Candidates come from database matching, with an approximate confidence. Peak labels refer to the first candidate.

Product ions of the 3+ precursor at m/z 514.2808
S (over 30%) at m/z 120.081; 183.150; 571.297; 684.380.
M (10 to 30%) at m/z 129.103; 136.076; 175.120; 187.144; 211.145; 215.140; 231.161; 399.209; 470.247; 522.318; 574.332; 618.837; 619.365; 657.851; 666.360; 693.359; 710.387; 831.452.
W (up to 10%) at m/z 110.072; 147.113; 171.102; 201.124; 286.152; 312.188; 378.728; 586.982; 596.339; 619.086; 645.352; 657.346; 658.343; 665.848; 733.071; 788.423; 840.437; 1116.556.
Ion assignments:
  175.12 y1 +R
  399.21 y3 +SH
  470.25 y4 +A
  571.30 y5 +T
  286.15 y5²⁺
  684.38 y6 +L
  831.45 y7 +F
  1116.56 y10 +GNN
  665.85 y12²⁺ +TL
  211.15 b2 +PI
  312.19 b3 +T
  596.34 b6 +LGN
  710.39 b7 +N
  693.36 b7-NH3
  840.44 b8-NH3
  183.15 a2
  187.14 internal-IT-CO
  215.14 internal-IT
  110.07 immonium H
  120.08 immonium F
Match: PITLGNNFLTASHR 0.99
Mass error: +3.1 ppm; Matched intensity: 71%; Taxon: Homo sapiens; Precursor neutral mass: 1539.821 Da; Order not shown by the fragments: P1-I2, G5-N6, S12-H13

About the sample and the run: The sample analysed here came from Homo sapiens. Precursors were fragmented using HCD.